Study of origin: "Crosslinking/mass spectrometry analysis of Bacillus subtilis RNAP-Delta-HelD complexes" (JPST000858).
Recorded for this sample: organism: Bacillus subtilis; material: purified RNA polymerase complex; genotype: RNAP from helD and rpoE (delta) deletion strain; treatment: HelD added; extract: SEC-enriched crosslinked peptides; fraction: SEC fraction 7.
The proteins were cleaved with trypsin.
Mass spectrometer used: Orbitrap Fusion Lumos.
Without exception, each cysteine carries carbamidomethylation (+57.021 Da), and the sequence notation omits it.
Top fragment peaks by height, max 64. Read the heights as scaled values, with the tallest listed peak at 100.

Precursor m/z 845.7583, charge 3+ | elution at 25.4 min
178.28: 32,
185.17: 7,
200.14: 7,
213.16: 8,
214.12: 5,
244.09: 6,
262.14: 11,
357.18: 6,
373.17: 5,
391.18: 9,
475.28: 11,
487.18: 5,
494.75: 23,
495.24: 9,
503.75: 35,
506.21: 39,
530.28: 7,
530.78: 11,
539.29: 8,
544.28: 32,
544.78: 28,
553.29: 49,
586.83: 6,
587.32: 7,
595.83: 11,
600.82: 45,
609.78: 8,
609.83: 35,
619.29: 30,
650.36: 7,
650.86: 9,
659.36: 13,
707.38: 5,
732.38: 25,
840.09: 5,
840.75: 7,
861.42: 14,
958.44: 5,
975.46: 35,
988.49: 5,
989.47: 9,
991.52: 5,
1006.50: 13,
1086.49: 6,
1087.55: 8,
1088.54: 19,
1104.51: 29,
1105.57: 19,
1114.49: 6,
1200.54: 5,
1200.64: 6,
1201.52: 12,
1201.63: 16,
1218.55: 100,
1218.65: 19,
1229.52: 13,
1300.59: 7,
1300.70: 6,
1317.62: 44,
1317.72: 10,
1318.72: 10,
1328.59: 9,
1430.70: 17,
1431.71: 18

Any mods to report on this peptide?
None to report.

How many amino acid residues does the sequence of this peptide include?
A total of 22 residues.

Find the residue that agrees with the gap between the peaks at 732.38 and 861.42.
Subtraction gives 129.04, which matches the residue mass of glutamate (E) (129.04).

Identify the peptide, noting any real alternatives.
QVKHPETGEVLVNENELIDEDK - 0.99

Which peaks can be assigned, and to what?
{"262.14": "y2", "391.18": "y3", "506.21": "y4", "619.29": "y5", "732.38": "y6", "861.42": "y7", "975.46": "y8", "1104.51": "y9", "1218.55": "y10", "609.78": "y10++", "1317.62": "y11", "1430.70": "y12", "1006.50": "b9", "503.75": "b9++", "1105.57": "b10", "553.29": "b10++", "1218.65": "b11", "609.83": "b11++", "1317.72": "b12", "659.36": "b12++", "373.17": "y3-H2O", "958.44": "y8-NH3", "1086.49": "y9-H2O", "1200.54": "y10-H2O", "1201.52": "y10-NH3", "1300.59": "y11-NH3", "475.28": "b4-H2O", "988.49": "b9-H2O", "989.47": "b9-NH3", "494.75": "b9-H2O++", "495.24": "b9-NH3++", "1087.55": "b10-H2O", "1088.54": "b10-NH3", "544.28": "b10-H2O++", "544.78": "b10-NH3++", "1200.64": "b11-H2O", "1201.63": "b11-NH3", "600.82": "b11-H2O++", "1300.70": "b12-NH3", "650.36": "b12-H2O++", "707.38": "b13-H2O++", "200.14": "a2", "840.09": "precursor-NH3+++", "185.17": "int. VL-CO", "213.16": "int. VL", "214.12": "int. VN", "244.09": "int. NE", "357.18": "int. NEL", "487.18": "int. NENE", "650.86": "b12-H2O++ 13C", "1318.72": "b12 13C", "1431.71": "y12 13C"}

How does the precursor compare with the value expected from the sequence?
That is an error of +1.2 ppm, since the calculated m/z is 845.7573.